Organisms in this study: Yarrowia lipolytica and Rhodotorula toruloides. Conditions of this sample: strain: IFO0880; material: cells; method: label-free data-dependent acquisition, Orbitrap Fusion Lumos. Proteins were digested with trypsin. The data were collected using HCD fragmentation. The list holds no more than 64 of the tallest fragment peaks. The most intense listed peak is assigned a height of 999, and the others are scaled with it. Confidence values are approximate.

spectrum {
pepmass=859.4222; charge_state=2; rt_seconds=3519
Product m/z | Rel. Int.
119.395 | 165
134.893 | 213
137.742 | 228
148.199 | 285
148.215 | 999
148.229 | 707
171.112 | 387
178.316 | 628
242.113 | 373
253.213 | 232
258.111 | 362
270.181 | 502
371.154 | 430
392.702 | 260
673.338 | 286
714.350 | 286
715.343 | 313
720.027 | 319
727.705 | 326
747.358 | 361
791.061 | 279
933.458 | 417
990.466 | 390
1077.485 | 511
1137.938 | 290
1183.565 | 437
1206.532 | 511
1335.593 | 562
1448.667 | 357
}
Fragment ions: 747.358 (y6), 933.458 (y7), 990.466 (y8), 1077.485 (y9), 1206.532 (y10), 1335.593 (y11), 1448.667 (y12), 171.112 (b2), 270.181 (b3)
ID: AVVLEESGWSVEEQR, probability 99%
Chemical formula: C74H116N20O27
Calculated mass: 1716.8319 Da
Error: -1.2 ppm
Intensity explained: 35%
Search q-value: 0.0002
Source protein: FGENESH: predicted gene_16.117 protein (SEY1, A0A0K3CRV0)
Measured neutral mass: 1716.830 Da